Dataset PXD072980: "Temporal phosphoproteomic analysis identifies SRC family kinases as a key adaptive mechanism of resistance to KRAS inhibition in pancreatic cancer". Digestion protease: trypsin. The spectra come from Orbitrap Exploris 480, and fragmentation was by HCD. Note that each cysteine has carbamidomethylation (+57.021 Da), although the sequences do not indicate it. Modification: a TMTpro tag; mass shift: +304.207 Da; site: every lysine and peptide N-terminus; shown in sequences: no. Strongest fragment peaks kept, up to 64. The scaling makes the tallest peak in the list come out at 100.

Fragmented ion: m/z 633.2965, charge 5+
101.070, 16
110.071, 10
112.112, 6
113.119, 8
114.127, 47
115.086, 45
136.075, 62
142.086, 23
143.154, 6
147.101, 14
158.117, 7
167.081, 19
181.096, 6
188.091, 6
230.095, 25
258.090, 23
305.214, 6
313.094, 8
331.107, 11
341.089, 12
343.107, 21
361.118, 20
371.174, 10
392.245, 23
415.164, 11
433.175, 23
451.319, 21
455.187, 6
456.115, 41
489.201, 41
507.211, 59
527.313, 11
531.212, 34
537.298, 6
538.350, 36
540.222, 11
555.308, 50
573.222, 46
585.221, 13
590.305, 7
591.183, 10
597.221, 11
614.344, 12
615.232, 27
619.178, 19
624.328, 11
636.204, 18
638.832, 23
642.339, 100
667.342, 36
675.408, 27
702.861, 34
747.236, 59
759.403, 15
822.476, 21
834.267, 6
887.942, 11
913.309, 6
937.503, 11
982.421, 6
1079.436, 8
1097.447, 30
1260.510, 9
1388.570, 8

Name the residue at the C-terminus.
The residue is lysine (K).

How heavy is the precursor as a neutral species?
(m/z − 1.00728) × 5 = 3161.446 Da.

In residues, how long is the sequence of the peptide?
21 residues long.

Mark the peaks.
y1 +K	451.319
y2 +S	538.350
y3 +H	675.408
y4 +F	822.476
y5 +D	937.503
y7²⁺ +NQ	590.305
y8²⁺ +P	638.832
y9²⁺ +G	667.342
y10²⁺ +A	702.861
y11²⁺ +L	759.403
y13²⁺ +PC	887.942
b1 +S	392.245
b2 +Y	555.308
b3 +S	642.339
b5 +PY(ph)	982.421
b6 +D	1097.447
b7 +Y	1260.510
b8 +Q	1388.570
b2-H2O	537.298
b3-H2O	624.328
b6-H2O	1079.436
a2	527.313
a3	614.344
int. PC-CO	230.095
int. PC	258.090
int. PY(ph)-CO	313.094
int. PY(ph)	341.089
int. PCL	371.174
int. PNQD	455.187
int. PY(ph)D	456.115
int. YSPY(ph)	591.183
int. PY(ph)DY	619.178
int. PY(ph)DYQ	747.236
immonium Q	101.070
immonium H	110.071
immonium Y	136.075
tag ion	305.214

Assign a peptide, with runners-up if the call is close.
SYSPY(ph)DYQPCLAGPNQDFHSK - firm, 99%